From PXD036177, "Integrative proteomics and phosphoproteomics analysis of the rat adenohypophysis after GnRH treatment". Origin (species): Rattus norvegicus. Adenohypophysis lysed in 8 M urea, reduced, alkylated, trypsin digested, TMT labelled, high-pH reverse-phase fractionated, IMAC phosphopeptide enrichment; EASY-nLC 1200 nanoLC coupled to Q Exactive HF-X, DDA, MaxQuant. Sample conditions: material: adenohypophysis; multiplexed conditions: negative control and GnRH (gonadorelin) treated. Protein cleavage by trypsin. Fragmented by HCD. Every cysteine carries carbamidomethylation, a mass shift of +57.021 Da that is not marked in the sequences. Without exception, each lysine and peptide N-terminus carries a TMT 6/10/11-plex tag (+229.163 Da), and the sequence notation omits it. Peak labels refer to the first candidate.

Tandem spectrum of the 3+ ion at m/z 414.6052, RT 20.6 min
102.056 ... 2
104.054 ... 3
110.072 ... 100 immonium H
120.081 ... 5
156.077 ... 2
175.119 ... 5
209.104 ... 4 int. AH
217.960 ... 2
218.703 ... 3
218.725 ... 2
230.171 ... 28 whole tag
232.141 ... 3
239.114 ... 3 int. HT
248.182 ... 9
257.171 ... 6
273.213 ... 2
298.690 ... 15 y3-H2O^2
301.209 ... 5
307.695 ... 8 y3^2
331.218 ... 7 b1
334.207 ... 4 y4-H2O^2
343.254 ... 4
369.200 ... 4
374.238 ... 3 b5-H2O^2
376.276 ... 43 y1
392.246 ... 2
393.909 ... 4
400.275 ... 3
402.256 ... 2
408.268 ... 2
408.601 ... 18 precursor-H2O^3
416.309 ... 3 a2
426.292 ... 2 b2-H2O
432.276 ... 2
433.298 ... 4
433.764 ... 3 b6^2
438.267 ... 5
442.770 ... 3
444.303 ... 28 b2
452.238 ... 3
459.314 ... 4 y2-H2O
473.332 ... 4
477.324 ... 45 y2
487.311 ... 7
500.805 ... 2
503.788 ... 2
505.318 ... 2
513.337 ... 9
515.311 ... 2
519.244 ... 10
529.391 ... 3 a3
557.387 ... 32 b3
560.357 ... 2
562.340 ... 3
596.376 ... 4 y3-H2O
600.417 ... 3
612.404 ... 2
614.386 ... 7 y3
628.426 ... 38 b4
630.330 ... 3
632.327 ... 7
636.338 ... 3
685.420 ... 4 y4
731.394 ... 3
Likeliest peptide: TLIAHTK
Match confidence: confident, 99%
Competing matches: n/a
Modified residues: only the fixed ones; Chemical formula: C51[13C]8H102N12[15N]2O14; Calculated monoisotopic mass: 1240.7909 Da; Mass error: +2.3 ppm; Explained intensity: 73%; Bond coverage: 6 of 6; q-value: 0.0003; Taxon: Rattus norvegicus; Precursor neutral mass: 1240.794 Da